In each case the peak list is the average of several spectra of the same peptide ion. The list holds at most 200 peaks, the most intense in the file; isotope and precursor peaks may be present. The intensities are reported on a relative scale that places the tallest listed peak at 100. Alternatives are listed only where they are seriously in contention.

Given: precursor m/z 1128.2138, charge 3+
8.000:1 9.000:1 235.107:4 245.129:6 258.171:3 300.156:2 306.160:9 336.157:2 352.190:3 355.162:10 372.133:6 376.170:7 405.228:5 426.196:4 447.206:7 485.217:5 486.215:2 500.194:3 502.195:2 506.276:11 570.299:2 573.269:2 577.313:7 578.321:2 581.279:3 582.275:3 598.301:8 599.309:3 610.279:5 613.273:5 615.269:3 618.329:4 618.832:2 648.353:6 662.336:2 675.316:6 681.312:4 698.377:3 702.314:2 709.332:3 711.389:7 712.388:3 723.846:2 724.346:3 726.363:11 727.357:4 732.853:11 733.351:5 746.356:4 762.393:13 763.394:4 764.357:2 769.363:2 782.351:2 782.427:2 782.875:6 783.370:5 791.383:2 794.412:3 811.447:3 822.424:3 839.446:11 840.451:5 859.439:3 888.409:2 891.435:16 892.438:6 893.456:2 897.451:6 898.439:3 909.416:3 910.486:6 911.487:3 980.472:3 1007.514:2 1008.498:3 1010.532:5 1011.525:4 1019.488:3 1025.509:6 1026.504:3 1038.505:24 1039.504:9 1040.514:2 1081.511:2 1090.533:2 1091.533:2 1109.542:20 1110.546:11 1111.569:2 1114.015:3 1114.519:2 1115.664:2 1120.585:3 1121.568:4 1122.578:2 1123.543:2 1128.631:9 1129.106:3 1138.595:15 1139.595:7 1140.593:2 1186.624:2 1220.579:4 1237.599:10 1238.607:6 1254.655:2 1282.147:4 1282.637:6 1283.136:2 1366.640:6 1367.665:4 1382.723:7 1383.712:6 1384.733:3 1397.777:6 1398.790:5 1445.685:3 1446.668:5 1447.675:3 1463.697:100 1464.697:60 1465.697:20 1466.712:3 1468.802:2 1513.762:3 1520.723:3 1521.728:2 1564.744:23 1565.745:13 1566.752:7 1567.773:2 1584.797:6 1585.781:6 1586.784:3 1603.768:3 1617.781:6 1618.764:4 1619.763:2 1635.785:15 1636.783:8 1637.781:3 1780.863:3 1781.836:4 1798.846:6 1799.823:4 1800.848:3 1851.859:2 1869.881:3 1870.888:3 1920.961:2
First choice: (cam)-APNC(cam)LLLADLPFMAYATPEQAFENAATVMR 99%
Monoisotopic mass: 3381.6196 Da | Matched intensity: 81% | Backbone bonds with an ion: 24 of 29 | Protein: 3-methyl-2-oxobutanoate hydroxymethyltransferase (panB, P31057) | Position in protein: 76-105 | Species: Escherichia coli | Residues whose order the peaks leave open: A1-C4, P11-F12, M29-R30
Peak labels: 235.11 (int(AY)), 245.13 (y(4)-NH3^2+), 300.16 (int(LAD)), 306.16 (y(2)), 336.16 (int(YAT)), 355.16 (int(PEQ)), 372.13 (int(PNC(cam))), 376.17 (int(PFM)), 405.23 (y(3)), 426.20 (int(PEQA)), 447.21 (int(PFMA)), 485.22 (int(PNC(cam)L)), 486.22 (int(PNC(cam)L) M+1), 500.19 (b(4)), 506.28 (y(4)), 573.27 (int(PEQAF)), 577.31 (y(5)), 578.32 (y(5) M+1), 598.30 (int(PNC(cam)LL)), 599.31 (int(PNC(cam)LL) M+1), 610.28 (int(PFMAY)), 613.27 (b(5)), 648.35 (y(6)), 675.32 (y(12)-NH3^2+), 681.31 (int(PFMAYA)), 698.38 (a(6)), 702.31 (int(PEQAFE)), 709.33 (b(6)-NH3), 711.39 (int(PNC(cam)LLL)), 712.39 (int(PNC(cam)LLL) M+1), 723.85 (y(13)-NH3^2+), 724.35 (y(13)-NH3^2+ M+1), 726.36 (b(6)), 727.36 (b(6) M+1), 762.39 (y(7)), 763.39 (y(7) M+1), 782.88 (y(14)^2+), 783.37 (y(14)^2+ M+1), 811.45 (a(7)), 822.42 (b(7)-NH3), 839.45 (b(7)), 840.45 (b(7) M+1), 891.44 (y(8)), 892.44 (y(8) M+1), 893.46 (b(8)-NH3), 910.49 (b(8)), 911.49 (b(8) M+1), 1025.51 (b(9)), 1026.50 (b(9) M+1), 1038.51 (y(9)), 1039.50 (y(9) M+1), 1040.51 (y(9) M+2), 1091.53 (y(10)-H2O), 1109.54 (y(10)), 1110.55 (y(10) M+1), 1114.02 (y(20)-H2O^2+), 1114.52 (y(20)-H2O^2+ M+1), 1120.59 (b(10)-H2O), 1121.57 (b(10)-NH3), 1122.58 (b(10)-NH3 M+1), 1138.60 (b(10)), 1139.60 (b(10) M+1), 1140.59 (b(10) M+2), 1220.58 (y(11)-NH3), 1237.60 (y(11)), 1238.61 (y(11) M+1), 1366.64 (y(12)), 1367.67 (y(12) M+1), 1382.72 (b(12)), 1383.71 (b(12) M+1), 1384.73 (b(12) M+2), 1445.69 (y(13)-H2O), 1446.67 (y(13)-NH3), 1447.68 (y(13)-NH3 M+1), 1463.70 (y(13)), 1464.70 (y(13) M+1), 1465.70 (y(13) M+2), 1466.71 (y(13) M+3), 1513.76 (b(13)), 1564.74 (y(14)), 1565.75 (y(14) M+1), 1566.75 (y(14) M+2), 1567.77 (y(14) M+3), 1584.80 (b(14)), 1585.78 (b(14) M+1), 1586.78 (b(14) M+2), 1617.78 (y(15)-H2O), 1618.76 (y(15)-NH3), 1619.76 (y(15)-NH3 M+1), 1635.79 (y(15)), 1636.78 (y(15) M+1), 1637.78 (y(15) M+2), 1798.85 (y(16)), 1799.82 (y(16) M+1), 1800.85 (y(16) M+2), 1851.86 (y(17)-H2O), 1869.88 (y(17)), 1870.89 (y(17) M+1)

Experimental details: The sample is from Escherichia coli. MS2 fragmentation method: HCD.